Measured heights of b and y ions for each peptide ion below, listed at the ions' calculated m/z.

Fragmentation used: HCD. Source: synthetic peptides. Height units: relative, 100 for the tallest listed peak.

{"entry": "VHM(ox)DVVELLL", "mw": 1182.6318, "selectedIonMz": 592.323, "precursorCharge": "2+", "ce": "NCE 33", "peaks": [[132.102, 8, "y1+"], [237.135, 4, "b2+"], [245.186, 21, "y2+"], [299.636, 2, "b5++"], [349.171, 3, "b6++"], [384.170, 4, "b3+"], [413.692, 8, "b7++"], [470.234, 1, "b8++"], [499.197, 10, "b4+"], [598.265, 34, "b5+"], [697.334, 28, "b6+"], [826.376, 100, "b7+"], [939.460, 52, "b8+"], [1052.544, 3, "b9+"]]}

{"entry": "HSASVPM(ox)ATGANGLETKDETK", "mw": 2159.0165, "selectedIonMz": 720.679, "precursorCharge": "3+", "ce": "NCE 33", "peaks": [[147.113, 12, "y1+"], [225.098, 33, "b2+"], [248.160, 20, "y2+"], [290.148, 38, "b6++"], [363.666, 37, "b7++"], [383.167, 12, "b4+"], [449.708, 9, "b9++"], [482.236, 83, "b5+"], [492.230, 17, "y4+"], [510.764, 17, "y9++"], [579.289, 25, "b6+"], [599.269, 10, "b13++"], [720.333, 10, "b15++"], [726.324, 19, "b7+"], [797.361, 8, "b8+"], [839.901, 27, "y16++"], [850.415, 27, "y7+"], [892.418, 100, "b18++"], [963.499, 12, "y8+"], [1007.463, 11, "b20++"], [1020.521, 33, "y9+"], [1026.467, 12, "b11+"], [1134.564, 18, "y10+"], [1205.601, 8, "y11+"], [1262.622, 16, "y12+"]]}

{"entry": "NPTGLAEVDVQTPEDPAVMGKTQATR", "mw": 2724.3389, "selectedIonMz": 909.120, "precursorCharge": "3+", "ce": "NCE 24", "peaks": [[212.103, 32, "b2+"], [313.151, 12, "b3+"], [483.256, 23, "b5+"], [496.271, 11, "y9++"], [554.293, 26, "b6+"], [580.316, 63, "y11++"], [683.336, 27, "b7+"], [750.877, 52, "y14++"], [761.426, 13, "y7+"], [782.404, 23, "b8+"], [801.401, 54, "y15++"], [865.431, 39, "y16++"], [892.467, 33, "y8+"], [897.431, 27, "b9+"], [914.965, 39, "y17++"], [972.478, 100, "y18++"], [996.500, 14, "b10+"], [1022.012, 54, "y19++"], [1086.534, 65, "y20++"], [1122.052, 99, "y21++"], [1124.558, 15, "b11+"], [1159.625, 44, "y11+"], [1178.594, 32, "y22++"], [1207.105, 70, "y23++"], [1225.597, 17, "b24++"], [1225.606, 17, "b12+"], [1257.629, 22, "y24++"], [1500.748, 29, "y14+"]]}

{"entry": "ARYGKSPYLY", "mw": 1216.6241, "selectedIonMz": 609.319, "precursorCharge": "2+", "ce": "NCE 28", "peaks": [[182.081, 7, "y1+"], [228.146, 4, "b2+"], [295.165, 22, "y2+"], [332.182, 1, "b6++"], [380.709, 6, "b7++"], [391.209, 2, "b3+"], [458.229, 1, "y3+"], [462.240, 44, "b8++"], [518.782, 100, "b9++"], [555.281, 11, "y4+"], [573.801, 1, "y9++"], [576.325, 19, "b5+"], [642.313, 4, "y5+"], [663.357, 19, "b6+"], [760.410, 1, "b7+"], [770.408, 1, "y6+"], [827.430, 1, "y7+"], [923.473, 18, "b8+"], [990.493, 2, "y8+"], [1036.557, 3, "b9+"]]}

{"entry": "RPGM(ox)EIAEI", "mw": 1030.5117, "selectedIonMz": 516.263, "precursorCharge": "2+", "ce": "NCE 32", "peaks": [[132.102, 60, "y1+"], [229.613, 2, "b4++"], [254.161, 16, "b2+"], [261.145, 10, "y2+"], [294.134, 10, "b5++"], [311.183, 2, "b3+"], [332.182, 2, "y3+"], [350.676, 12, "b6++"], [386.195, 20, "b7++"], [450.716, 22, "b8++"], [458.218, 10, "b4+"], [587.261, 77, "b5+"], [700.345, 62, "b6+"], [771.382, 100, "b7+"], [900.424, 90, "b8+"]]}

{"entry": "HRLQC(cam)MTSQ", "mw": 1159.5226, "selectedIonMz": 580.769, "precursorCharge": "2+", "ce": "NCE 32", "peaks": [[147.076, 100, "y1+"], [234.108, 51, "y2+"], [294.167, 25, "b2+"], [348.174, 30, "b5++"], [413.694, 38, "b6++"], [464.218, 28, "b7++"], [507.734, 18, "b8++"], [535.310, 26, "b4+"], [695.341, 20, "b5+"], [826.381, 33, "b6+"], [927.429, 24, "b7+"], [1014.461, 27, "b8+"], [1023.471, 23, "y8+"]]}

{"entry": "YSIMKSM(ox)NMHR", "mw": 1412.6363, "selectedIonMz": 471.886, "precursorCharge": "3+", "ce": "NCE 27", "peaks": [[175.119, 8, "y1+"], [251.103, 18, "b2+"], [312.178, 3, "y2+"], [352.652, 1, "y5++"], [364.187, 1, "b3+"], [396.168, 2, "y6++"], [460.215, 31, "y7++"], [525.736, 48, "y8++"], [582.278, 59, "y9++"], [625.794, 100, "y10++"], [704.297, 6, "y5+"], [791.329, 24, "y6+"], [919.424, 9, "y7+"], [1050.464, 3, "y8+"]]}

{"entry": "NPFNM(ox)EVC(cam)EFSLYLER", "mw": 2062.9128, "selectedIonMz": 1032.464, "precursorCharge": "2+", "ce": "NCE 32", "peaks": [[175.119, 16, "y1+"], [212.103, 13, "b2+"], [359.171, 48, "b3+"], [417.246, 14, "y3+"], [580.309, 21, "y4+"], [693.393, 12, "y5+"], [780.425, 23, "y6+"], [927.493, 39, "y7+"], [975.442, 16, "y15++"], [1056.536, 16, "y8+"], [1216.567, 100, "y9+"], [1315.635, 74, "y10+"], [1444.678, 20, "y11+"]]}

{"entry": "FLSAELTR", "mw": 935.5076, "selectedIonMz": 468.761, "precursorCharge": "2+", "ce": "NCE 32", "peaks": [[175.119, 5, "y1+"], [261.160, 14, "b2+"], [276.167, 2, "y2+"], [338.685, 1, "y6++"], [348.192, 3, "b3+"], [389.251, 8, "y3+"], [395.227, 1, "y7++"], [419.229, 1, "b4+"], [518.293, 14, "y4+"], [548.271, 1, "b5+"], [589.330, 13, "y5+"], [676.362, 100, "y6+"], [789.446, 10, "y7+"]]}

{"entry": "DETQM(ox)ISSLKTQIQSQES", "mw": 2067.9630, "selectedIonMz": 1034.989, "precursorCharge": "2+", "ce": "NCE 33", "peaks": [[106.050, 17, "y1+"], [235.092, 18, "y2+"], [245.077, 91, "b2+"], [346.124, 44, "b3+"], [363.151, 27, "y3+"], [450.183, 23, "y4+"], [474.183, 35, "b4+"], [578.242, 14, "y5+"], [621.218, 100, "b5+"], [734.303, 22, "b6+"], [810.401, 9, "b14++"], [1048.527, 26, "y9+"], [1161.611, 11, "y10+"], [1335.675, 31, "y12+"], [1378.652, 10, "b12+"]]}

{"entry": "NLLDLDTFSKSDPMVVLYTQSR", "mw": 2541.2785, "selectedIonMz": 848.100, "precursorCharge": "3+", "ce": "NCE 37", "peaks": [[175.119, 41, "y1+"], [228.134, 57, "b2+"], [341.218, 34, "b3+"], [390.210, 15, "y3+"], [456.245, 11, "b4+"], [491.257, 29, "y4+"], [654.321, 65, "y5+"], [767.405, 76, "y6+"], [866.473, 84, "y7+"], [965.541, 34, "y8+"], [1096.582, 13, "y9+"], [1193.635, 100, "y10+"], [1308.662, 9, "y11+"], [1349.658, 13, "b12+"], [1395.694, 34, "y12+"]]}